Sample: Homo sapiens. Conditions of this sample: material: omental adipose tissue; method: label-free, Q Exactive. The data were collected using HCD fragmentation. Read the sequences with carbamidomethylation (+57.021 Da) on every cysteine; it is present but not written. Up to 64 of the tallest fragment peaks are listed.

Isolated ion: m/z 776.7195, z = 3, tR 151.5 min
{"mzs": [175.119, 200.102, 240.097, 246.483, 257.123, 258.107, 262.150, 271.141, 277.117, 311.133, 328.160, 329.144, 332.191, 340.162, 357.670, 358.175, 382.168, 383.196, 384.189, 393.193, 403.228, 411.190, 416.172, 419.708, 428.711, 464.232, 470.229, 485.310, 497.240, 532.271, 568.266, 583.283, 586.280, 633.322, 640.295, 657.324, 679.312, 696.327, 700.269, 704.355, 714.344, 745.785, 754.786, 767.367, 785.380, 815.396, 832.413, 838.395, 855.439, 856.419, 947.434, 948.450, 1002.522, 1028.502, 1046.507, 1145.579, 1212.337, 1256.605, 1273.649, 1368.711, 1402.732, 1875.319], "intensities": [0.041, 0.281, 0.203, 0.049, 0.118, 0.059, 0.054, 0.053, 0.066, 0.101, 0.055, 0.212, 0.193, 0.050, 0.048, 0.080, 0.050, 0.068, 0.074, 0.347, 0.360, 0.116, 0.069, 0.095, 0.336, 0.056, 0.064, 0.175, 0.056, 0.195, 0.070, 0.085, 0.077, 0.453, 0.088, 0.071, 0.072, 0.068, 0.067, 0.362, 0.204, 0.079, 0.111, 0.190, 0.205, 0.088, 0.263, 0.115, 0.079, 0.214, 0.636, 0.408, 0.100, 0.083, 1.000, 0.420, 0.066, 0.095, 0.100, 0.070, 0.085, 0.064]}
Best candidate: QEAVSAAGAAAQQVVDQATEAGQK (0.99)
Modifications: none
Molecular formula: C95H158N30O38
Calculated mass: 2327.1353 Da
Precursor error: +0.6 ppm
Protein: Adipogenesis regulatory factor (ADIRF, Q15847)
Position in protein: 18-41
Protein's organism: Homo sapiens
Neutral mass: 2327.137 Da
Stretches of unproven order: Q1-E2, V4-A6, A11-Q12, G22-K24
Fragment annotation:
- 200.102: AQ internal
- 240.097: b(2)-H2O
- 257.123: QQ internal
- 258.107: b(2)
- 271.141: AAQ internal
- 311.133: b(3)-H2O
- 328.160: AQQ internal
- 329.144: b(3)
- 332.191: y(3)
- 403.228: y(4)
- 411.190: b(4)-NH3
- 497.240: b(5)-H2O
- 532.271: y(5)
- 568.266: b(6)-H2O
- 586.280: b(6)
- 633.322: y(6)
- 640.295: b(7)-NH3
- 657.324: b(7)
- 696.327: b(8)-H2O
- 704.355: y(7)
- 714.344: b(8)
- 767.367: b(9)-H2O
- 785.380: b(9)
- 815.396: y(8)-NH3
- 832.413: y(8)
- 838.395: b(10)-H2O
- 856.419: b(10)
- 947.434: y(9)
- 1028.502: y(10)-H2O
- 1046.507: y(10)
- 1145.579: y(11)
- 1256.605: y(12)-NH3
- 1273.649: y(12)